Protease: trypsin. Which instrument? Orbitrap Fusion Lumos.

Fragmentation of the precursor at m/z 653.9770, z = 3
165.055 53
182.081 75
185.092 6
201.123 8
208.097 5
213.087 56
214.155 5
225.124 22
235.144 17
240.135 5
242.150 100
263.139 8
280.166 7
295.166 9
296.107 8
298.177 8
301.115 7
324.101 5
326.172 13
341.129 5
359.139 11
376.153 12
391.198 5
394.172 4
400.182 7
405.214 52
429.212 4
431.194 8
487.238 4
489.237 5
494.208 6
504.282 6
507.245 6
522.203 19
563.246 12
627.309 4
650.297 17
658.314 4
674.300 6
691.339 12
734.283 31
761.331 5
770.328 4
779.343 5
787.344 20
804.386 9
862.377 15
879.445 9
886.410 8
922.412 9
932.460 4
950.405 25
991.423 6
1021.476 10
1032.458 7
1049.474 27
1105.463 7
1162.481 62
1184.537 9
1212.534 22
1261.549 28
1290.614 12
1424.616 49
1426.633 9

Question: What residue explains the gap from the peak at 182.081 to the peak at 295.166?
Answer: The match is leucine or isoleucine (L/I): gap 113.085, residue mass 113.084.

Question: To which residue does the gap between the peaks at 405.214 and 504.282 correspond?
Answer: The distance between the peaks is 99.068, which fits the residue mass of valine (V), 99.068.

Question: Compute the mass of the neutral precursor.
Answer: Result 1958.909 Da; calc: (m/z − 1.00728) × 3.

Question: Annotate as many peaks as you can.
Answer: 182.081: y1 +Y, 295.166: y2 +I, 507.245: y4 +PD, 242.150: b2 +LQ, 405.214: b3 +Y, 504.282: b4 +V, 804.386: b7 +GNE, 1290.614: b11, 489.237: y4-H2O, 225.124: b2-NH3, 658.314: b6-NH3, 214.155: a2, 301.115: internal GNE, 326.172: internal PDI, 341.129: internal PTC(cam)-H2O, 359.139: internal PTC(cam), 376.153: internal YPD, 391.198: internal QYV, 400.182: internal VGNE, 429.212: internal GNEK, 522.203: internal PTC(cam)Y, 734.283: internal PTC(cam)YPD

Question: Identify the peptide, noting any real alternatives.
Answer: LQYVGNEKPTC(cam)YPDIY
Estimated probability: 99%

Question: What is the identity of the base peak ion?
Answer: At m/z 242.150 the ion is b2, which denotes the first 2 residues (LQ), charge 1+.

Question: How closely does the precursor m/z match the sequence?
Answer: m/z calculated: 653.9767. Resulting error: +0.4 ppm.